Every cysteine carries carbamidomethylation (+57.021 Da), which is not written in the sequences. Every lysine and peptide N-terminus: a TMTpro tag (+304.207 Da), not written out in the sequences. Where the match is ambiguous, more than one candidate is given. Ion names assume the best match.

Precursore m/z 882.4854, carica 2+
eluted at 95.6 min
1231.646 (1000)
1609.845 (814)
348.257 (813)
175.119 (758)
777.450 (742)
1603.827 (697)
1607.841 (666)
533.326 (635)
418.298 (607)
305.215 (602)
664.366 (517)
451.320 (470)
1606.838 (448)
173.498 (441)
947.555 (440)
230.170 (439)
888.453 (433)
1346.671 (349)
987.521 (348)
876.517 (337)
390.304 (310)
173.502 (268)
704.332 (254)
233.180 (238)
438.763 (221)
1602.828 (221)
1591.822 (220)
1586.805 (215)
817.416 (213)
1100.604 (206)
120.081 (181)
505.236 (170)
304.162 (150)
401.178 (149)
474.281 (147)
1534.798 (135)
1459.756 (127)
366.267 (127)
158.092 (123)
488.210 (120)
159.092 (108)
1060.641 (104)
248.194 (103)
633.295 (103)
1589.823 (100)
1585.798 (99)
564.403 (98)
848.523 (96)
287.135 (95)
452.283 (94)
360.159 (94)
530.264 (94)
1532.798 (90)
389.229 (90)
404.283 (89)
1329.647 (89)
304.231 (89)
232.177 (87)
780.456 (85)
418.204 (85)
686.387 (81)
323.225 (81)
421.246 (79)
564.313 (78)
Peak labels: y1 +R = 175.119, y2 +E = 304.162, y3 +N = 418.204, y4 +S = 505.236, y5 +Q = 633.295, y6 +A = 704.332, y7 +L = 817.416, y8 +A = 888.453, y9 +V = 987.521, y10 +L = 1100.604, y11 +M = 1231.646, y12 +D = 1346.671, b1 +L = 418.298, b2 +D = 533.326, b3 +M = 664.366, b4 +L = 777.450, b5 +V = 876.517, b6 +A = 947.555, b7 +L = 1060.641, y1-NH3 = 158.092, y2-NH3 = 287.135, y3-NH3 = 401.178, y4-NH3 = 488.210, y12-NH3 = 1329.647, a1 = 390.304, a5 = 848.523, internal DML = 360.159, tag ion = 305.215
Suggested sequence: LDMLVALAQSNER
Match probability: 99%
Also possible: n/a
PTMs: only the fixed ones
Calculated mass: 1762.9572 Da
Explained intensity: 52%
Cleavages seen: 12 of 12
From protein: Rhomboid-related protein 1 (Rhbdl1, G3V8M7)
Location: 100-112

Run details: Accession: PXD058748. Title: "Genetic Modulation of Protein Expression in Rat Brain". The origin of the sample is Rattus norvegicus. Digestion enzyme: trypsin. The fragmentation method was HCD, and the measurements were made on Orbitrap Fusion.